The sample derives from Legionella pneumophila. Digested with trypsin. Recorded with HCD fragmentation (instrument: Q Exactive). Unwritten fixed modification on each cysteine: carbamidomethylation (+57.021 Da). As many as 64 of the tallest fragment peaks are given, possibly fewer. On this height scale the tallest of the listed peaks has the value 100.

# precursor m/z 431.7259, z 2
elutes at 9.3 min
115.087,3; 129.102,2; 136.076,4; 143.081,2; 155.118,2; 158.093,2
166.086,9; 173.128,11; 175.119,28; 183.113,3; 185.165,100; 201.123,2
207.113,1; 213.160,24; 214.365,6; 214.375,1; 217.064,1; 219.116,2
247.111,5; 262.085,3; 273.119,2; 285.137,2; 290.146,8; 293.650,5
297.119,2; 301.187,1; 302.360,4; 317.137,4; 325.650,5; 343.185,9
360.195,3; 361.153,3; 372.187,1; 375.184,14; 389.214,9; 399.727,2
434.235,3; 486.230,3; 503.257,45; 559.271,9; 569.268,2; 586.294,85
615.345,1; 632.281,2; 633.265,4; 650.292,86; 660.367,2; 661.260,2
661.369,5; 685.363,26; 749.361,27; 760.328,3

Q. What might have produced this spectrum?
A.
1. IVM(+15.99)NVDR (99%)

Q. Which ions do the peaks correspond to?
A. {"175.119": "y1", "290.146": "y2", "389.214": "y3", "503.257": "y4", "650.292": "y5", "325.650": "y5 2+", "749.361": "y6", "375.184": "y6 2+", "213.160": "b2", "360.195": "b3", "158.093": "y1-NH3", "273.119": "y2-NH3", "372.187": "y3-NH3", "486.230": "y4-NH3", "586.294": "y5-CH4SO", "632.281": "y5-H2O", "633.265": "y5-NH3", "293.650": "y5-CH4SO 2+", "317.137": "y5-NH3 2+", "685.363": "y6-CH4SO", "343.185": "y6-CH4SO 2+", "185.165": "a2", "399.727": "precursor-CH4SO 2+", "219.116": "VM(+15.99)-CO internal", "247.111": "VM(+15.99) internal", "262.085": "M(+15.99)N internal", "361.153": "VM(+15.99)N internal"}

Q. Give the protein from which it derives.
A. Protein HflK (hflK, A0A378K252), residues 110 to 116.